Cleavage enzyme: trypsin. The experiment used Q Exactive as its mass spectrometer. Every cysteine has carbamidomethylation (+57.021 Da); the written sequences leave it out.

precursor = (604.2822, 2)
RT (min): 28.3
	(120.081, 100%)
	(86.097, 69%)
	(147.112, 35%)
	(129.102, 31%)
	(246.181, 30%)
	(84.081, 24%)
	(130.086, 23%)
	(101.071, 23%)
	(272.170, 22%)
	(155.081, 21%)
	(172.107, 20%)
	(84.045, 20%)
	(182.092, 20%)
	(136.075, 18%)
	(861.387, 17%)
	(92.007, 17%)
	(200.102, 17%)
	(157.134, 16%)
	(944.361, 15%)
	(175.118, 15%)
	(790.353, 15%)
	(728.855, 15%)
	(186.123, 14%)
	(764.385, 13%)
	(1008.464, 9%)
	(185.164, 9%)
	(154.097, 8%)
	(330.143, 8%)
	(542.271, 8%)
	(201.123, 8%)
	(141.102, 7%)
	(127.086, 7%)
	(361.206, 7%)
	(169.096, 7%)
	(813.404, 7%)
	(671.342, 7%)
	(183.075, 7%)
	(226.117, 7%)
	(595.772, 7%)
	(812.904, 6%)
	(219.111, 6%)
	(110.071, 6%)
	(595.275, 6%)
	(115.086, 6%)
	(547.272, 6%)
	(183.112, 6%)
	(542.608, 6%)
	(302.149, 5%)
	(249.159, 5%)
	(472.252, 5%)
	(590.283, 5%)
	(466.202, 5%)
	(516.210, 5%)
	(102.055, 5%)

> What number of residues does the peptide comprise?
Peptide length = 11 residues.

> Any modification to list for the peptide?
The answer is no.

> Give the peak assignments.
147.11 (y1), 246.18 (y2), 361.21 (y3), 547.27 (y5), 790.35 (y7), 861.39 (y8), 1008.46 (y9), 200.10 (b2), 129.10 (y1-H2O), 130.09 (y1-NH3), 182.09 (b2-H2O), 183.08 (b2-NH3), 330.14 (b3-NH3), 516.21 (b5-NH3), 944.36 (b9-H2O), 101.07 (a1), 172.11 (a2), 595.28 (prec-H2O^2), 595.77 (prec-NH3^2), 219.11 (internal AF), 84.05 (Imm-Q-NH3), 84.08 (Imm-K-NH3), 120.08 (Imm-F)

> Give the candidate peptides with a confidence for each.
QAFADQADDVK, probability 0.99

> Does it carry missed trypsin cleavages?
Zero.

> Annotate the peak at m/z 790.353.
The m/z 790.353 peak is y7, meaning the last 7 residues (DQADDVK), charge 1+.

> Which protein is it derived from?
Calponin-homology (CH) domain-containing protein (PANT1444_LOCUS19123, A0A7S0I0Z6), residues 42 to 52.

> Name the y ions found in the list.
y1, y2, y3, y5, y7, y8 and y9.